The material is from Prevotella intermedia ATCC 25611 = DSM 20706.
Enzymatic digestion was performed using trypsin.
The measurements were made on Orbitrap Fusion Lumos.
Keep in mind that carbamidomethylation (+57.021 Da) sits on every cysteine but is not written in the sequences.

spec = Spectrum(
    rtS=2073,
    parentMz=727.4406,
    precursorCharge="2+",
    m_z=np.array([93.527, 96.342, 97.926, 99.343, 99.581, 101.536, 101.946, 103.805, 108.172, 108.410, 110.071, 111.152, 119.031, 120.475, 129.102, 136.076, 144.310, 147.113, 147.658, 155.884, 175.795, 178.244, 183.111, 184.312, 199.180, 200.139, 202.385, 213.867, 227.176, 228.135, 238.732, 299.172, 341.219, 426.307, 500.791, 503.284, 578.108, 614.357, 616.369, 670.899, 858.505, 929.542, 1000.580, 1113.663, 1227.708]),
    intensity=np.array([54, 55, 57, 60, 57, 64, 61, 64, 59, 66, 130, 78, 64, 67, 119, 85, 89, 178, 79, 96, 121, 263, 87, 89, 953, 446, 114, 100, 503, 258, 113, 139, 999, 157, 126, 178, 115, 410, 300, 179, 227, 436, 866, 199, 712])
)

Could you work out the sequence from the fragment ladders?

Precursor at m/z 727.4406 and 2+, hence neutral mass 1452.867 Da.

y series, read from the C-terminus, beginning at water plus a proton (19.018):
y1 147.113: +128.095 = K
y? 503.284: +356.171 = residues not identified by this step
y? 616.369: +113.085 = L/I
y? 858.505: +242.136 = perhaps E + L/I, or K + N (order unknown)
y? 929.542: +71.037 = A
y? 1000.580: +71.038 = A
y? 1113.663: +113.083 = L/I
y? 1227.708: +114.045 = N
Going from the last y ion to the whole peptide (MH+): 226.17 = tentatively L/I + L/I

Series: b; read from: N-terminus; start: a proton (1.007):
b2 227.176: +226.169 = tentatively L/I + L/I
b3 341.219: +114.043 = N

Combined: (226.169 Da)NLAA(242.136 Da)L(356.171 Da)K. These steps give only the mass of each gap. L = Leu or Ile.

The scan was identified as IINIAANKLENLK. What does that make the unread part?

226.169 Da is II, whose residues add up to 226.168.
242.136 Da is NK, whose residues add up to 242.138.
356.171 Da is ENL, whose residues add up to 356.170.
Calculated mass 1452.866 Da; observed 1452.867 Da.

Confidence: 0.99
Fragment annotation:
- y1-H2O, 129.10
- y1, 147.11
- a2, 199.18
- int IN-CO, 200.14
- b2, 227.18
- int IN, 228.14
- int NIA, 299.17
- b3, 341.22
- y9²⁺, 500.79
- y4, 503.28
- y11²⁺, 614.36
- y5, 616.37
- y12²⁺, 670.90
- y7, 858.51
- y8, 929.54
- y9, 1000.58
- y10, 1113.66
- y11, 1227.71